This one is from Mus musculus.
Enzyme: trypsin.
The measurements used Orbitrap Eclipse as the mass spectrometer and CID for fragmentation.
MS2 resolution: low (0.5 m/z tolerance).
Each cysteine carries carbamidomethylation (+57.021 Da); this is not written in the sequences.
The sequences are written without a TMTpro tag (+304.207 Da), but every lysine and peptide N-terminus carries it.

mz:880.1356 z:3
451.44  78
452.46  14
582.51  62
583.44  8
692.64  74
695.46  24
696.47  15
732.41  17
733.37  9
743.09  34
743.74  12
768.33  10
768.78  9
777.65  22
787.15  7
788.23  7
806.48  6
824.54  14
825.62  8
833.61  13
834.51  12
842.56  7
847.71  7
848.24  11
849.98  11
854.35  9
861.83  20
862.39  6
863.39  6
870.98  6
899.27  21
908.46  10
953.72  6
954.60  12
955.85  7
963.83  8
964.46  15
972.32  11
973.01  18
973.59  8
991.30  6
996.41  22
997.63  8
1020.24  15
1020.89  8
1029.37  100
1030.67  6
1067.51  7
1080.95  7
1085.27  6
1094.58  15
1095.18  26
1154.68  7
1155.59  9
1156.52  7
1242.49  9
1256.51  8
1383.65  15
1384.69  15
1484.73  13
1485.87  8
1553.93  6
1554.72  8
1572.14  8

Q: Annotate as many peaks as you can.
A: 451.44 y1+ +K; 582.51 y2+ +M; 695.46 y3+ +L; 824.54 y4+ +E; 1067.51 y6+ +WG; 1154.68 y7+ +S; 732.41 b5+; 833.61 b6+ +T; 996.41 b7+ +Y; 1383.65 b10+ +CNL; 692.64 b10++; 1484.73 b11+ +T; 743.09 b11++; 908.46 b14++ +SWG; 972.32 b15++ +E; 1029.37 b16++ +L; 1094.58 b17++ +M; 806.48 y4-H2O+; 863.39 y5-H2O+; 1553.93 b12-H2O+; 777.65 b12-H2O++; 1020.24 b16-H2O++; 452.46 y1+ isotope; 583.44 y2+ isotope; 733.37 b5+ isotope; 825.62 y4+ isotope; 1384.69 b10+ isotope; 1485.87 b11+ isotope

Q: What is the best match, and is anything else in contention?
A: TGGVLTYCNLTSWGELMK
Certainty: 0.99

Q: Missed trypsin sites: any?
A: No missed sites.